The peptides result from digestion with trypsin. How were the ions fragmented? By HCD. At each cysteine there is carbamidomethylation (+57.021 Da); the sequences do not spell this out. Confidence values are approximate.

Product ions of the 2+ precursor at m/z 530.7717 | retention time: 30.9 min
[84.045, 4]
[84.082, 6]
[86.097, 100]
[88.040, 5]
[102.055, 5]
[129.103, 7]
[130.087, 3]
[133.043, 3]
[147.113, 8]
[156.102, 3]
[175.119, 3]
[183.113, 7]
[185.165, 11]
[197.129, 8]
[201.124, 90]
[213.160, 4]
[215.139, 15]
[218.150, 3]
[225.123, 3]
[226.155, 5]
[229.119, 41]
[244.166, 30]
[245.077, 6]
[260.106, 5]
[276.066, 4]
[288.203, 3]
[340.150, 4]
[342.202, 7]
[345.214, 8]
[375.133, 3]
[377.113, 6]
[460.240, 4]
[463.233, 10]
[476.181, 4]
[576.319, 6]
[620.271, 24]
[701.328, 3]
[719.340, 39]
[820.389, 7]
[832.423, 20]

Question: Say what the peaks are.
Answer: {"84.08": "imm. K-NH3", "86.10": "imm. L/I", "88.04": "a1", "129.10": "y1-H2O", "130.09": "y1-NH3", "133.04": "imm. C(cam)", "147.11": "y1", "185.17": "int(IV-CO)", "201.12": "a2", "213.16": "int(IV)", "226.16": "y2-H2O", "229.12": "b2", "244.17": "y2", "260.11": "int(VC)", "276.07": "int(CD)", "342.20": "b3", "345.21": "y3", "375.13": "int(VCD)", "377.11": "int(CDT)", "460.24": "y4", "476.18": "int(VCDT)", "620.27": "y5", "701.33": "y6-H2O", "719.34": "y6", "832.42": "y7"}

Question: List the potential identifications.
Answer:
  DLIVCDTPK, probability 0.99